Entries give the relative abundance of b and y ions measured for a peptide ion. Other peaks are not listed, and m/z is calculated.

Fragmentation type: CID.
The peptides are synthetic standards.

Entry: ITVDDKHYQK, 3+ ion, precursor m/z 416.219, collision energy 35
138.089  1 y(2)++
147.113  11 y(1)
215.139  249 b(2)
219.621  1 y(3)++
275.171  8 y(2)
314.207  3 b(3)
405.211  73 b(7)++
409.711  68 y(6)++
429.234  46 b(4)
438.235  35 y(3)
486.743  5 b(8)++
516.759  59 y(8)++
544.261  60 b(5)
550.772  39 b(9)++
567.283  999 y(9)++
575.294  101 y(4)
672.356  18 b(6)
703.389  15 y(5)
809.415  1 b(7)
818.416  6 y(6)
933.442  8 y(7)
972.479  1 b(8)

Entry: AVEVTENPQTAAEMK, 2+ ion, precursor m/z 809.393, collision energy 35
278.153  91 y(2)
300.155  93 b(3)
399.224  120 b(4)
407.196  114 y(3)
438.218  4 y(8)++
478.233  239 y(4)
495.240  9 y(9)++
500.271  116 b(5)
549.270  139 y(5)
559.761  4 y(10)++
610.285  25 y(11)++
629.314  199 b(6)
650.318  164 y(6)
659.819  49 y(12)++
724.340  221 y(13)++
743.357  308 b(7)
773.875  20 y(14)++
778.376  65 y(7)
840.410  11 b(8)
875.429  999 y(8)
968.468  70 b(9)
989.472  776 y(9)
1069.516  78 b(10)
1118.515  371 y(10)
1140.553  175 b(11)
1211.590  168 b(12)
1219.562  535 y(11)
1318.631  103 y(12)
1340.633  125 b(13)
1447.673  21 y(13)
1471.673  77 b(14)

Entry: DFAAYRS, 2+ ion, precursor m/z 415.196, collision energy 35
262.151  53 y(2)
263.103  528 b(2)
284.148  16 y(5)++
334.140  329 b(3)
362.674  137 b(6)++
405.177  319 b(4)
425.214  386 y(3)
496.251  480 y(4)
567.289  999 y(5)
568.240  376 b(5)
714.357  1 y(6)
724.341  71 b(6)

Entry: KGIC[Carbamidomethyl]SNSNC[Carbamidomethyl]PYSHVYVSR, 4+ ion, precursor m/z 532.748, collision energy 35
150.108  1 b(3)++
175.119  44 y(1)
181.113  4 y(3)++
186.124  8 b(2)
230.123  8 b(4)++
254.142  7 y(6)+++
262.151  24 y(2)
283.152  11 y(7)+++
299.208  25 b(3)
312.179  17 y(5)++
330.660  15 b(6)++
337.507  16 y(8)+++
361.219  52 y(3)
369.858  174 y(9)+++
374.176  97 b(7)++
380.709  34 y(6)++
423.201  159 y(10)+++
424.225  39 y(7)++
431.198  188 b(8)++
459.238  94 b(4)
461.215  109 y(11)+++
490.226  180 y(12)+++
502.547  601 b(13)+++
505.756  190 y(8)++
511.213  883 b(9)++
524.283  651 y(4)
528.240  10 y(13)+++
535.570  6 b(14)+++
546.270  56 b(5)
554.283  999 y(9)++
557.251  39 y(14)+++
610.595  43 y(15)+++
622.947  42 b(16)+++
623.351  42 y(5)
634.298  474 y(10)++
641.271  35 b(11)++
648.289  51 y(16)+++
651.958  69 b(17)+++
660.313  138 b(6)
667.297  37 y(17)+++
684.787  326 b(12)++
691.320  192 y(11)++
734.836  158 y(12)++
747.345  54 b(7)
753.317  32 b(13)++
760.410  15 y(6)
791.857  15 y(13)++
835.373  5 y(14)++
847.442  15 y(7)
861.388  41 b(8)
884.383  4 b(15)++
915.388  3 y(15)++
977.433  2 b(17)++
1000.441  1 y(17)++
1010.505  1 y(8)
1021.419  17 b(9)
1107.558  1 y(9)
1118.472  1 b(10)
1267.589  1 y(10)
1281.535  1 b(11)